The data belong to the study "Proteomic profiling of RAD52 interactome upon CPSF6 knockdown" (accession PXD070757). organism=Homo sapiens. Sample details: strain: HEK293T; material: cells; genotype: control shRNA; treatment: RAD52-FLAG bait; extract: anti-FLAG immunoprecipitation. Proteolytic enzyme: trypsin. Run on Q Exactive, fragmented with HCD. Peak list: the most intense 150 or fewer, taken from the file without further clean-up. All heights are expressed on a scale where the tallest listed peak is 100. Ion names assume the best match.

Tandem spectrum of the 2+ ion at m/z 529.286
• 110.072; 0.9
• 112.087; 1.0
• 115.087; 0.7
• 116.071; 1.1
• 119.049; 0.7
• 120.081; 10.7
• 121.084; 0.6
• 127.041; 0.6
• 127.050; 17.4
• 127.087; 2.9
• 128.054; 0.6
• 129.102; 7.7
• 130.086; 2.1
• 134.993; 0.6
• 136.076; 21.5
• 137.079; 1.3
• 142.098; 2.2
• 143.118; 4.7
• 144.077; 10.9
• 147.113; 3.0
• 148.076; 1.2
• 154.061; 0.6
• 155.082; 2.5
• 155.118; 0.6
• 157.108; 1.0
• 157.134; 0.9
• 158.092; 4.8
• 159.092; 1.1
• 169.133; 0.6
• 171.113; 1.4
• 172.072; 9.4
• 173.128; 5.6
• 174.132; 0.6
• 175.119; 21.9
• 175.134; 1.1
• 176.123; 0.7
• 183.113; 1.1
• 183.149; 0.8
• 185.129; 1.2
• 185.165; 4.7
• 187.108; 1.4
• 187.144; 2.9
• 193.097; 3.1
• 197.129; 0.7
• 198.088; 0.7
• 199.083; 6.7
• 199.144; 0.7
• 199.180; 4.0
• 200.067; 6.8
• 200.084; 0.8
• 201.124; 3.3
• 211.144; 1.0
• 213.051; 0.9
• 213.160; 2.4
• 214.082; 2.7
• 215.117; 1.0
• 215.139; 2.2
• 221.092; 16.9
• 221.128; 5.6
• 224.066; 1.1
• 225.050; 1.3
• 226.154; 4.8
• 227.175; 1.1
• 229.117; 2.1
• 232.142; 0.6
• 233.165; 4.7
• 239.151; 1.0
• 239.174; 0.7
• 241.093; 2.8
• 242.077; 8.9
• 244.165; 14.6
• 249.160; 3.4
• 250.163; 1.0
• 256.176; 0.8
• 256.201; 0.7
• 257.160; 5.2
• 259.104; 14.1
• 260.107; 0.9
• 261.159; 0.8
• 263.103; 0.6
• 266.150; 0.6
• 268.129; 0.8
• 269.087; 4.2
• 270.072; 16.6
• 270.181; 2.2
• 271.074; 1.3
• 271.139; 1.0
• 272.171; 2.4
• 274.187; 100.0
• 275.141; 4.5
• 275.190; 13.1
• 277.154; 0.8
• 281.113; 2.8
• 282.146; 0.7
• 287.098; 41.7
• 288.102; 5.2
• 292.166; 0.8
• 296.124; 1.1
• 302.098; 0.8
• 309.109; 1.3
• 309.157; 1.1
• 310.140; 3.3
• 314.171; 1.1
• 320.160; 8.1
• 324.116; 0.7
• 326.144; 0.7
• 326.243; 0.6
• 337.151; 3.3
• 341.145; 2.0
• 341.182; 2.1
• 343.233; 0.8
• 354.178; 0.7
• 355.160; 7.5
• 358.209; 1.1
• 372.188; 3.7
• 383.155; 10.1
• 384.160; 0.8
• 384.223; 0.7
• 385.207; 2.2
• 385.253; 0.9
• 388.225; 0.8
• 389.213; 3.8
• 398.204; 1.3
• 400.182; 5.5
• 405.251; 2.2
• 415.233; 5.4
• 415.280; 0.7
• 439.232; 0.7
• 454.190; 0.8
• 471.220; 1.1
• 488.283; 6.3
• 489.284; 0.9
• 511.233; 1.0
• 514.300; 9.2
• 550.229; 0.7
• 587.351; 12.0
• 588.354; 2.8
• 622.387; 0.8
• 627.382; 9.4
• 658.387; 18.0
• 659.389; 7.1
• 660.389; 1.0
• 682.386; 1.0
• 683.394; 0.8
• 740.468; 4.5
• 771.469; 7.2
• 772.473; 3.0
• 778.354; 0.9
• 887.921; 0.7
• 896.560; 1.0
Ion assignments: 175.119 (y1), 274.187 (y2), 389.213 (y3), 488.283 (y4), 587.351 (y5), 658.387 (y6), 771.469 (y7), 172.072 (b1), 287.098 (b2), 400.182 (b3), 471.220 (b4), 157.108 (y1-H2O), 158.092 (y1-NH3), 256.176 (y2-H2O), 257.160 (y2-NH3), 269.087 (b2-H2O), 270.072 (b2-NH3), 383.155 (b3-NH3), 454.190 (b4-NH3), 144.077 (a1), 259.104 (a2), 372.188 (a3), 143.118 (int(AV-CO)), 157.134 (int(LA-CO)), 171.113 (int(AV)), 185.129 (int(LA)), 199.144 (int(VV)), 201.124 (int(DL-CO)), 229.117 (int(DL)), 270.181 (int(AVV)), 314.171 (int(VVD)), 385.207 (int(AVVD)), 112.087 (Imm-R-NH3), 176.123 (y1 13C), 260.107 (a2 13C), 271.074 (b2-NH3 13C), 275.190 (y2 13C), 288.102 (b2 13C), 384.160 (b3-NH3 13C), 489.284 (y4 13C), 588.354 (y5 13C), 659.389 (y6 13C), 660.389 (y6 13C2), 772.473 (y7 13C)
Proposed peptides:
#1 (cam)-NDLAVVDVR (80%)
#2 ND(cam)LAVVDVR (5%)
From protein: Nucleolin (NCL, P19338) | Protein positions: 334-342 | Precursor neutral mass: 1056.557 Da